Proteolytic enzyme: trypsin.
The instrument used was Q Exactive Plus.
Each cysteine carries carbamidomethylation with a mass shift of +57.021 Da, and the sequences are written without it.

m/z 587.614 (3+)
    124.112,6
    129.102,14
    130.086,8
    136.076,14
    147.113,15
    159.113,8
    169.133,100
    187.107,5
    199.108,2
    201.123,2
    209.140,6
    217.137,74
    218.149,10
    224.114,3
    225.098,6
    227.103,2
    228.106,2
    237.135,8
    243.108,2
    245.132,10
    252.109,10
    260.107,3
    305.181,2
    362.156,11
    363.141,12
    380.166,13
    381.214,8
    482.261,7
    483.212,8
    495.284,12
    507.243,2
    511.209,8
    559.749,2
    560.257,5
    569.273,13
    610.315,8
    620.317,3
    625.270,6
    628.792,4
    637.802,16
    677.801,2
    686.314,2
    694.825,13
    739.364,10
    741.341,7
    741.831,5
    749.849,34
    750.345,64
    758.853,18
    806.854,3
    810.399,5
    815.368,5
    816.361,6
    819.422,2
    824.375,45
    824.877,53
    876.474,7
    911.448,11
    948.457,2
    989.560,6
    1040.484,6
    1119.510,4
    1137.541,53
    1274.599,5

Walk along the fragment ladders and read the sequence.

At charge 3+, a precursor m/z of 587.614 gives a neutral mass of 1759.820 Da.

y ions read from the C-terminal end; the starting point is water plus a proton (19.018):
y1 147.113: +128.095 = K
y2 218.149: +71.036 = A
y3 381.214: +163.065 = Y
y4 482.261: +101.047 = T
y5 610.315: +128.054 = Q
y6 739.364: +129.049 = E
y7 810.399: +71.035 = A
y8 911.448: +101.049 = T
y9 1040.484: +129.036 = E
y10 1137.541: +97.057 = P
y11 1274.599: +137.058 = H
Delta mass, final y ion to intact peptide (MH+): 486.23 = a gap, left open

Result: <gap 486.23>HPETAEQTYAK, incomplete where a mass is shown.

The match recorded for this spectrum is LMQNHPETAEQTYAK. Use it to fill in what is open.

LMQN weighs 486.226, for the gap of 486.23.
The whole peptide comes to 1759.820 Da, against 1759.820 measured.

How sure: 99%
Matched peaks:
129.10: y_1-H2O
130.09: y_1-NH3
136.08: immonium Y
147.11: y_1
199.11: PE-CO internal
201.12: y_2-NH3
217.14: a_2
218.15: y_2
224.11: NH-CO internal
227.10: PE internal
243.11: QN internal
245.13: b_2
252.11: NH internal
260.11: MQ internal
380.17: QNH internal
381.21: y_3
482.26: y_4
511.21: MQNH internal
569.27: y_10++
610.32: y_5
628.79: y_11-H2O++
637.80: y_11++
686.31: y_12-NH3++
694.83: y_12++
739.36: y_6
749.85: y_13-H2O++
750.35: y_13-NH3++
758.85: y_13++
810.40: y_7
815.37: y_14-H2O++
824.38: y_14++
824.88: y_14++ isotope
911.45: y_8
1040.48: y_9
1137.54: y_10
1274.60: y_11